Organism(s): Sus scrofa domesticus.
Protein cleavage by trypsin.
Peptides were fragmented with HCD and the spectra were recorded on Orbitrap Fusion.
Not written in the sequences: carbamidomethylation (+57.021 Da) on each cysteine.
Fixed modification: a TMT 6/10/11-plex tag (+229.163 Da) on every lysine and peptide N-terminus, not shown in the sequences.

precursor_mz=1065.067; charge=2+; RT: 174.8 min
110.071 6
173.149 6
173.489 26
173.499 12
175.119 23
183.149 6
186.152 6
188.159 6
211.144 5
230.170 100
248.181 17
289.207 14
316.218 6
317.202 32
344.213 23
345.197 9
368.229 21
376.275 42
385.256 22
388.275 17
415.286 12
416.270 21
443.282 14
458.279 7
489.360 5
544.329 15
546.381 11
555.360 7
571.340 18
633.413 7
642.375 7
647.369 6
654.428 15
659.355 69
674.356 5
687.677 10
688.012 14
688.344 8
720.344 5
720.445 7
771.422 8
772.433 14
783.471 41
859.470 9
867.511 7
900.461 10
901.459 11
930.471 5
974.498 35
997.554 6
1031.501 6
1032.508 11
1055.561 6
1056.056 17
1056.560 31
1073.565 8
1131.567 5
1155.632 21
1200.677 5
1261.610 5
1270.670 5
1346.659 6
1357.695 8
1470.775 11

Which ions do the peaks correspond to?
y1 at 175.12; y3 at 385.26; y5 at 555.36; y6 at 654.43; y7 at 783.47; y10 at 1056.56; y11 at 1155.63; y12 at 1270.67; y13 at 1357.70; y14 at 1470.78; b1 at 317.20; b2 at 416.27; b3 at 544.33; b4 at 659.36; b5 at 772.43; b6 at 859.47; b7 at 974.50; b8 at 1073.57; b11 at 1346.66; y3-NH3 at 368.23; b8-H2O at 1055.56; a1 at 289.21; a2 at 388.28; precursor-H2O²⁺ at 1056.06; internal IP-CO at 183.15; internal IP at 211.14; cleaved tag at 230.17

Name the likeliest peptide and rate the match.
SVQDLSDVSADEVGIPLR (0.99)
Probably co-isolated: NVQAEEMVEFSSGLK, 2+, precursor 1063.56. Ions: y1 at 376.28; b2 at 443.28; y2 at 489.36; y3 at 546.38; b3 at 571.34; y4 at 633.41; b4 at 642.38; y5 at 720.45; b5 at 771.42; y6 at 867.51; b6 at 900.46; b7 at 1031.50